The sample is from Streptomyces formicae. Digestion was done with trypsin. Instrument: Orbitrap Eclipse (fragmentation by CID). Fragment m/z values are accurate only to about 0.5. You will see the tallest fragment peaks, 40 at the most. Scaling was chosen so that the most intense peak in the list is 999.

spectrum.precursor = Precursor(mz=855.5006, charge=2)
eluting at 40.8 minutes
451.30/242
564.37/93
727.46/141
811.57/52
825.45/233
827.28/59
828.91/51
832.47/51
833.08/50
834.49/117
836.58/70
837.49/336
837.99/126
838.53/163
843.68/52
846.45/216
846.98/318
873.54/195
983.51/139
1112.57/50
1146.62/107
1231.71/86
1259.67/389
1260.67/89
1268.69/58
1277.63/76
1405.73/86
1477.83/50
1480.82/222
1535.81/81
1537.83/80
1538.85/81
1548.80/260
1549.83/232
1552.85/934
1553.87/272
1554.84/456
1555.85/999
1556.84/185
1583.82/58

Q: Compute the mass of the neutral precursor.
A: The calculation (m/z − 1.00728) × 2 returns 1708.987 Da.

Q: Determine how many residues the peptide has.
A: 8 residues in total.

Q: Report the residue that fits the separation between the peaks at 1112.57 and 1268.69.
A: A residue mass of 156.10, that of arginine (R), matches the observed gap of 156.12.

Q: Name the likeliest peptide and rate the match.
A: [TMTpro]-HREQQYLK[TMTpro] [almost certain, 99%]

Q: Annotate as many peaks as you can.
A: 451.30 [y1 +K[TMTpro]], 564.37 [y2 +L], 1112.57 [y6], 1268.69 [y7 +R], 1146.62 [b6], 1259.67 [b7 +L], 837.49 [b4-H2O], 1231.71 [a7], 727.46 [y3 or b3], 983.51 [b5 or y5], 846.45 [precursor-H2O 2+], 1260.67 [b7 isotope]

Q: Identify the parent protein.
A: PRL2-23 (KY5_2561, A0A291Q796), residues 56 to 63; the same sequence is also encoded elsewhere (other genes: 2).

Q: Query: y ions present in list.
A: y1, y2, y6 and y7.

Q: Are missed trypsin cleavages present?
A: The count is 1, after R2.

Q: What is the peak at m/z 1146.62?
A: Peak at m/z 1146.62, assigned b6: the first 6 residues (HREQQY), charge 1+.